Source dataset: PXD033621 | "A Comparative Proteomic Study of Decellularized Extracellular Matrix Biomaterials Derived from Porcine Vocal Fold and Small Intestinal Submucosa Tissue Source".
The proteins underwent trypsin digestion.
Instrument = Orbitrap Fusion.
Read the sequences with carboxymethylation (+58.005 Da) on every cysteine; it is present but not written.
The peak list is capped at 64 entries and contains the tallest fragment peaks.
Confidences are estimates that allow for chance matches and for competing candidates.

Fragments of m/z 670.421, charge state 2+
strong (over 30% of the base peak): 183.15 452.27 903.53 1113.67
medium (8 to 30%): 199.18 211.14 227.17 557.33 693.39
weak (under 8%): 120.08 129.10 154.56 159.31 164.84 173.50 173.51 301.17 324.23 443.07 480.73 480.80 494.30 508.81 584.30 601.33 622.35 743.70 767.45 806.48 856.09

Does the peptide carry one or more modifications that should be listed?
No reportable modification.

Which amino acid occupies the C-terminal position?
That is lysine (K).

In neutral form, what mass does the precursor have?
It comes to 1338.827 Da, via (m/z − 1.00728) × 2.

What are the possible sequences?
1. ILPLPLAQFLSK	99%

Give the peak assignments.
494.30 [y4], 693.39 [y6], 806.48 [y7], 903.53 [y8], 452.27 [y8²⁺], 508.81 [y9²⁺], 1113.67 [y10], 557.33 [y10²⁺], 227.17 [b2], 324.23 [b3], 129.10 [y1-H2O], 199.18 [a2], 183.15 [internal LP-CO], 211.14 [internal LP], 120.08 [imm F]

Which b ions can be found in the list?
b2 and b3.